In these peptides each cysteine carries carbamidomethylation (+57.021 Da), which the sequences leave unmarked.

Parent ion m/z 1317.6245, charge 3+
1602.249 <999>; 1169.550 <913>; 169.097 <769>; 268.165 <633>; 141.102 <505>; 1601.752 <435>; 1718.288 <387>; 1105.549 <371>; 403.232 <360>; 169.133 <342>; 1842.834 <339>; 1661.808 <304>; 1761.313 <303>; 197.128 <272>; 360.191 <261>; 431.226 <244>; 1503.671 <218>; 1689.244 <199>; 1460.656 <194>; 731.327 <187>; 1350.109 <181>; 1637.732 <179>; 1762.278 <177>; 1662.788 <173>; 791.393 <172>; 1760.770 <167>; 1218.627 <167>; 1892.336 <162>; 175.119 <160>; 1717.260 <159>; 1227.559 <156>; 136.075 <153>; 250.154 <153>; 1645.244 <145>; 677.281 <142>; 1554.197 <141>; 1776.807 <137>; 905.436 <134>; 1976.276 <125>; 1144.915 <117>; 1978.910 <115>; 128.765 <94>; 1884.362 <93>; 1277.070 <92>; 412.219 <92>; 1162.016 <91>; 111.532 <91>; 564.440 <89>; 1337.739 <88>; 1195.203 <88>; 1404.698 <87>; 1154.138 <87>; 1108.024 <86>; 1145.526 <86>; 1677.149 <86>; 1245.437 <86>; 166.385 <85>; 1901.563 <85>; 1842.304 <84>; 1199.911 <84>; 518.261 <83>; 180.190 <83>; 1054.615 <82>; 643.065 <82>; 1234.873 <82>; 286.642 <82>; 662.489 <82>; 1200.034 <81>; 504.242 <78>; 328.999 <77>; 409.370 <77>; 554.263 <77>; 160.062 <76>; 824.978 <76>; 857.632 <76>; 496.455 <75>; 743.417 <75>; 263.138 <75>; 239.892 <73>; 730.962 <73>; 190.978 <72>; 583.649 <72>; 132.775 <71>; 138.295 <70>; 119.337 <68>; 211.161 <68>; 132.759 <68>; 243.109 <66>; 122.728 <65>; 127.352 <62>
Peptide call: APVYSGSSPVSGYFVDFREEDAGEWITVNQTTTANR (confidence 90%)
Elemental formula: C174H256N46O60; Precursor error: +3.1 ppm; Share of listed intensity explained: 54%; Backbone bonds with an ion: 19 of 35; Neutral mass: 3949.852 Da; Residues whose order the peaks leave open: A1-P2, G6-S7, P9-V10, S11-Y13, F14-D16, R18-E20, A22-E24, T27-V28, Q30-T33, A34-N35
Fragment ions: 175.12 y1, 360.19 y3, 791.39 y7, 905.44 y8, 1105.55 y10, 1218.63 y11, 1404.70 y12, 1661.81 y15, 1776.81 y16, 1169.55 y20^2, 1350.11 y23^2, 1503.67 y26^2, 1601.75 y28^2, 1645.24 y29^2, 1717.26 y31^2, 1842.30 y33^2, 169.10 b2, 268.17 b3, 431.23 b4, 518.26 b5, 1760.77 b17, 1145.53 b21^2, 250.15 b3-18, 731.33 b8-18, 141.10 a2, 403.23 a4, 504.24 internal-PVYSG, 136.08 Imm-Y, 1602.25 y28^2 M+1

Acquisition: The sample was obtained from Homo sapiens. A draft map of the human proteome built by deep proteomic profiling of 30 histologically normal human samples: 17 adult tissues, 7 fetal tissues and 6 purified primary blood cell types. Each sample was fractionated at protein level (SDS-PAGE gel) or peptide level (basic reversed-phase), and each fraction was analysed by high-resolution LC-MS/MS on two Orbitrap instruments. Which fragmentation method? HCD.